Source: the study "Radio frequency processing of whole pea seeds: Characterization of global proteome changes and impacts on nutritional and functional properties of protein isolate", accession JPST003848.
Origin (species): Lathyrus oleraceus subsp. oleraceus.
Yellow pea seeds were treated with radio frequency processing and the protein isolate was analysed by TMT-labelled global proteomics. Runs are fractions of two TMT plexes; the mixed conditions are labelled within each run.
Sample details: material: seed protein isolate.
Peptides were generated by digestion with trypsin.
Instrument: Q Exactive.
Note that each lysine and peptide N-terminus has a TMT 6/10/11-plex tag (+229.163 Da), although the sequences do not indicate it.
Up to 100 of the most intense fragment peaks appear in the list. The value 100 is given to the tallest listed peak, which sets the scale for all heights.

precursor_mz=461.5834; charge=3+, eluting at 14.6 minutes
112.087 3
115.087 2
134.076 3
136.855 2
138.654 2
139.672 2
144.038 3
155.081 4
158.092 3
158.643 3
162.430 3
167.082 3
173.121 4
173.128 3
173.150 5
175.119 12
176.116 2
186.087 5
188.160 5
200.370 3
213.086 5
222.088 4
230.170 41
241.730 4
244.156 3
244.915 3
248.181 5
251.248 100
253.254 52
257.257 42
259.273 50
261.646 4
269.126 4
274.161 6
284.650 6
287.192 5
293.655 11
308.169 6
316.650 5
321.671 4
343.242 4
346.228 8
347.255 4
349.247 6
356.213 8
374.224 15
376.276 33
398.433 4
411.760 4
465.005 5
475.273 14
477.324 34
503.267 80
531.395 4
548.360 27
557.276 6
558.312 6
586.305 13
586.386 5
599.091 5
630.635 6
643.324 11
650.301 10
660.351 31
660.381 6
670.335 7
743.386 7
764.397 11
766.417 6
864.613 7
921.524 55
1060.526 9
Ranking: {"GSEM(ox)GQATK": "very strong, 99%"}
Error: +0.5 ppm
Cleavages seen: 7 of 8
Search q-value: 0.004
Protein: Uncharacterized protein (KIW84_077064, A0A9D4W108)
Protein positions: 83-91
Fragment annotation:
- y_1, 376.276
- y_2, 477.324
- y_3, 548.360
- b_1, 287.192
- b_2, 374.224
- b_3, 503.267
- b_4, 650.301
- b_2-H2O, 356.213
- b_4-CH4SO, 586.305
- b_5-CH4SO, 643.324
- a_2, 346.228
- a_3, 475.273
- cleaved tag, 230.170